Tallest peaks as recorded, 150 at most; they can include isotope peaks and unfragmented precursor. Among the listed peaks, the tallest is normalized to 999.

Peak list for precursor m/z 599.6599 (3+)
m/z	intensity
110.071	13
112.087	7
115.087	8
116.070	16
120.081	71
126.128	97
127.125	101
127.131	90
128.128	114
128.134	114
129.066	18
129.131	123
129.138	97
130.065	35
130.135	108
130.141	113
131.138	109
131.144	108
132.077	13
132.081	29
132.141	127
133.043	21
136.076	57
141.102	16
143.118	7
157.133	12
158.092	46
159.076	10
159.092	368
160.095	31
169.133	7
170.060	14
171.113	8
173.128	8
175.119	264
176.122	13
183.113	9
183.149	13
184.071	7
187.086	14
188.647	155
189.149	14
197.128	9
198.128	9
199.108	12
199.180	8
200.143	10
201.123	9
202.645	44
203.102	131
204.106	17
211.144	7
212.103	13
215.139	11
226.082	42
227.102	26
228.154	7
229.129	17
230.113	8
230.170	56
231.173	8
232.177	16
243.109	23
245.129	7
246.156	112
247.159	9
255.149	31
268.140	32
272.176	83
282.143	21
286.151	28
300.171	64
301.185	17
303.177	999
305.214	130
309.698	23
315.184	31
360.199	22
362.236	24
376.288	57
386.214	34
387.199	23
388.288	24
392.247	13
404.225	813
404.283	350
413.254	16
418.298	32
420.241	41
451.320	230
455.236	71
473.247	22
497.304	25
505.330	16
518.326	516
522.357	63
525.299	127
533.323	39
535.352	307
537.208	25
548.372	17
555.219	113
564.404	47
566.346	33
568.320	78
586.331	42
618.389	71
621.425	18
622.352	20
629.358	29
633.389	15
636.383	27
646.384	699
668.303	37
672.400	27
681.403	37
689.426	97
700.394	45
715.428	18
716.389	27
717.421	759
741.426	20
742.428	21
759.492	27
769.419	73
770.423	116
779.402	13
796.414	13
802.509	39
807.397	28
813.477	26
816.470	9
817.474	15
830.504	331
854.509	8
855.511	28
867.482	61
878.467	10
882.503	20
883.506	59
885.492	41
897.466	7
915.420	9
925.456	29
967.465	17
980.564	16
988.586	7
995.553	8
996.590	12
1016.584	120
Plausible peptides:
#1 (tmtpro)-VNQAIWLLC(triox)TGAR (90%)
Modifications: a TMTpro tag on the N-terminus and trioxidation on C9
Chemical formula: C72[13C]7H130N20[15N]2O23S
Calculated mass: 1795.9575 Da
Precursor mass error: +0.2 ppm
Neutral mass: 1795.958 Da
Peaks accounted for: 303.177: y3 | 404.225: y4 | 717.421: b4 | 646.384: b3 | 518.326: b2 | 159.092: imm. W | 404.283: b1 | 830.504: b5 | 175.119: y1 | 305.214: whole tag | 132.141: reporter | 129.131: reporter | 1016.584: b6 | 128.134: reporter | 128.128: reporter | 555.219: y5 | 130.141: reporter | 246.156: y2 | 131.138: reporter | 130.135: reporter | 131.144: reporter | 127.125: reporter | 689.426: a4 | 129.138: reporter | 126.128: reporter | 127.131: reporter | 272.176: int(IW-CO) | 618.389: a3 | 300.171: int(IW) | 376.288: a1 | 158.092: y1-NH3 | 700.394: b4-NH3 | 802.509: a5 | 668.303: y6 | 386.214: y4-H2O | 160.095: imm. W iso1 | 629.358: b3-NH3 | 286.151: y3-NH3 | 813.477: b5-NH3 | 537.208: y5-H2O | 243.109: int(NQ) | 387.199: y4-NH3 | 129.066: int(GA) | 229.129: y2-NH3 | 967.465: y8 | 413.254: int(IWL) | 212.103: int(TGA-H2O) | 176.122: y1 iso1 | 159.076: int(TG) | 247.159: y2 iso1 | 230.113: int(TGA) | 112.087: imm. R-NH3 | 988.586: a6

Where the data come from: Derived from Mus musculus. The sample: material: chondrocytes; extract: total protein (unenriched); fraction: 04. Digest: trypsin. Instrument for these spectra: Orbitrap Fusion Lumos.